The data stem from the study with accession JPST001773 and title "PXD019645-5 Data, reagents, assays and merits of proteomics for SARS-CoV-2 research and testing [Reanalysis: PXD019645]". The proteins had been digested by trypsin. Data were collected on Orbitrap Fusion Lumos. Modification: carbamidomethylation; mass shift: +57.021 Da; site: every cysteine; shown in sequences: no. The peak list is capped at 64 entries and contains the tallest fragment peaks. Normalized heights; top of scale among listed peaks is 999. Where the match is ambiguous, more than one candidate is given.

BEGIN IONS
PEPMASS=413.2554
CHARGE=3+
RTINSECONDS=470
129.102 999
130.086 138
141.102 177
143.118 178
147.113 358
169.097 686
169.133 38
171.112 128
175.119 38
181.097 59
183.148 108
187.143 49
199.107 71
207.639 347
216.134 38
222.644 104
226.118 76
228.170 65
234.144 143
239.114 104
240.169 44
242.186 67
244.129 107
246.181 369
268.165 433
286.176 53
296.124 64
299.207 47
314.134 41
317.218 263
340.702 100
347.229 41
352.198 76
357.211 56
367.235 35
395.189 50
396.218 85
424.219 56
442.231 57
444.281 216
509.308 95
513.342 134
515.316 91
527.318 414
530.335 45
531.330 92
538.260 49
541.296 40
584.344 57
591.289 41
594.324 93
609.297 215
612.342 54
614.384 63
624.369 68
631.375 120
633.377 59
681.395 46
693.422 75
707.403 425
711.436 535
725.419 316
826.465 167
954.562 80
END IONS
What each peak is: 147.113 y1+; 246.181 y2+; 317.218 y3+; 207.639 y4++; 513.342 y5+; 614.384 y6+; 711.436 y7+; 826.465 y8+; 954.562 y9+; 171.112 b2+; 527.318 b5+; 624.369 b6+; 725.419 b7+; 129.102 y1-H2O+; 130.086 y1-NH3+; 228.170 y2-H2O+; 299.207 y3-H2O+; 693.422 y7-H2O+; 509.308 b5-H2O+; 707.403 b7-H2O+; 143.118 a2+; 141.102 int. PA-CO; 169.097 int. PA; 181.097 int. PT-H2O; 199.107 int. PT; 216.134 int. KD-CO; 242.186 int. LK; 244.129 int. KD; 268.165 int. VPA; 296.124 int. DPT-H2O; 314.134 int. DPT; 357.211 int. LKD; 367.235 int. VPAV; 442.231 int. KDPT
Top hit: IGLKDPTVPAVK
Estimated confidence: 99%
Runners-up: none
Mods: none
Elemental formula: C57H100N14O16
Mass error: +0.2 ppm
Intensity explained: 75%
Measured neutral mass: 1236.744 Da
Stretches of unproven order: I1-G2